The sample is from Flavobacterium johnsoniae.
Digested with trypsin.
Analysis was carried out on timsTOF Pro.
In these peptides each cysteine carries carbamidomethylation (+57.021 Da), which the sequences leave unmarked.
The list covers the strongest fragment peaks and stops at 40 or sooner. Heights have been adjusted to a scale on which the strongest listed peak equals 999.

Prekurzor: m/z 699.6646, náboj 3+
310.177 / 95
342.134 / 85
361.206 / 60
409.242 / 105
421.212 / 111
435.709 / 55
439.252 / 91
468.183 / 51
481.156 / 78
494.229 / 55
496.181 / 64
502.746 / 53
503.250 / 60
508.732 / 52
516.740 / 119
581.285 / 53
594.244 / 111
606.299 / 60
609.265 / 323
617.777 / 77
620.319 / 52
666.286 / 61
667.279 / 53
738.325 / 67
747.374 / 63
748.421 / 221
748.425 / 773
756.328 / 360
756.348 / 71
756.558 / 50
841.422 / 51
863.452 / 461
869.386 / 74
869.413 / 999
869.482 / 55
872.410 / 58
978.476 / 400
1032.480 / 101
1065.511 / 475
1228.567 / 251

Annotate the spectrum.
310.177 y2
409.242 y3
468.183 a4
481.156 int. YSDD
496.181 b4
516.740 b8(2+)
609.265 b5
617.777 b10(2+)
666.286 b11-18(2+)
738.325 b6-18
748.425 y6
756.328 b6
841.422 a7
863.452 y7
869.413 b7
978.476 y8
1032.480 b8
1065.511 y9
1228.567 y10

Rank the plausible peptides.
NDEHLFLYSDDPELVYK, near certain, 99%

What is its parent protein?
Ribonucleoside-triphosphate reductase class III catalytic subunit (SAMN05444388_11233, A0A1M5TTG1), residues 291 to 307.

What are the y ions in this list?
y2, y3, y6, y7, y8, y9 and y10.